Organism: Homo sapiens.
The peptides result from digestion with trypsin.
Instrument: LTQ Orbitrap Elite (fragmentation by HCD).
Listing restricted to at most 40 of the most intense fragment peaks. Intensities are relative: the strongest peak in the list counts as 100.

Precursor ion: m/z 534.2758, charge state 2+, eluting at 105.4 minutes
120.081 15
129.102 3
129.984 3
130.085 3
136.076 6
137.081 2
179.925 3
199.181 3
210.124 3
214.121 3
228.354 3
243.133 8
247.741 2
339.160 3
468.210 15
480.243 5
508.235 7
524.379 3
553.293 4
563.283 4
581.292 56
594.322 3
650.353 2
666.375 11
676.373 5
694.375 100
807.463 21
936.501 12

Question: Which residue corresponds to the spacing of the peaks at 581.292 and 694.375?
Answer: The spacing comes out at 113.083. That corresponds to leucine or isoleucine (L/I), residue mass 113.084.

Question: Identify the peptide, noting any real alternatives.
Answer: {"MEILM[+15.9949]TVSK": "95%"}

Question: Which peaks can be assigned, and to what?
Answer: 129.10 (y(1)-H2O) | 130.09 (y(1)-NH3) | 243.13 (int(EI)) | 563.28 (y(5)-H2O) | 581.29 (y(5)) | 676.37 (y(6)-H2O) | 694.38 (y(6)) | 807.46 (y(7)) | 936.50 (y(8))

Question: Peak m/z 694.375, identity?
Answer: Assignment for m/z 694.375: y(6), i.e. the last 6 residues (LMTVSK), charge 1+.

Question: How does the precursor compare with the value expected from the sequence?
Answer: The calculated m/z comes out at 534.2774, for an error of -3.0 ppm.